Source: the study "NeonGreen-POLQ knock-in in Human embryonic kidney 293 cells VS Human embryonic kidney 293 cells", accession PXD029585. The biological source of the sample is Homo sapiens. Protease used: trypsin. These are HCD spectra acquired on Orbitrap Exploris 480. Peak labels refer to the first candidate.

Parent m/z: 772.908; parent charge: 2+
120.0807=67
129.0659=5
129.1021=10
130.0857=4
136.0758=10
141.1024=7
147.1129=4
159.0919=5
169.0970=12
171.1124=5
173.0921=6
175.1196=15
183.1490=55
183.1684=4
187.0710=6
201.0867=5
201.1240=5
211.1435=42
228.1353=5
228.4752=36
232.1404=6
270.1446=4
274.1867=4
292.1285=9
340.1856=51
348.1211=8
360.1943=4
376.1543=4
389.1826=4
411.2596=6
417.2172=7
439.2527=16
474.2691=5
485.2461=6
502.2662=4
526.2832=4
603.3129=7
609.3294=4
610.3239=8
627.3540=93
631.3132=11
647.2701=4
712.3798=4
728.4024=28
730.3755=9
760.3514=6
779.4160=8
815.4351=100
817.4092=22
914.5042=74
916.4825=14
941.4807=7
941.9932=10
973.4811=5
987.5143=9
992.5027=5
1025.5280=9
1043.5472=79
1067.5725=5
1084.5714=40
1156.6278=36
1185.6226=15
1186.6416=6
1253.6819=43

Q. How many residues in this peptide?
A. The peptide has 15 residues.

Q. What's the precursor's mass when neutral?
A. Subtract 1.00728 from the m/z and multiply the result by 2: 1543.801 Da.

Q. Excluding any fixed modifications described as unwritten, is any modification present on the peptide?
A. No modifications to list.

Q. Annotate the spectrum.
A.
- 120.0807: Imm-F
- 171.1124: internal LG
- 175.1196: y1
- 183.1490: internal PL-CO
- 211.1435: internal PL
- 232.1404: y2
- 292.1285: b3
- 340.1856: internal PLE
- 360.1943: y3
- 389.1826: b4
- 417.2172: y4
- 439.2527: internal PLEV
- 474.2691: a5
- 502.2662: b5
- 526.2832: internal PLEVS
- 603.3129: a6
- 610.3239: y6-NH3
- 627.3540: y6
- 631.3132: b6
- 728.4024: y7
- 730.3755: b7
- 815.4351: y8
- 817.4092: b8
- 914.5042: y9
- 1025.5280: y10-H2O
- 1043.5472: y10
- 1156.6278: y11
- 1185.6226: b12
- 1253.6819: y12

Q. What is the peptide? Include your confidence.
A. SGFPLEVSTPLGQGR [99%]
Probably co-isolated: AEM(ox)IDALANSVTPAVSVNNEVR (3+, m/z 772.72): b2 201.0867, y2 274.1867, b3 348.1211, b6 647.2701, b7 760.3514, y8 916.4825, y9 987.5143, y10 1084.5714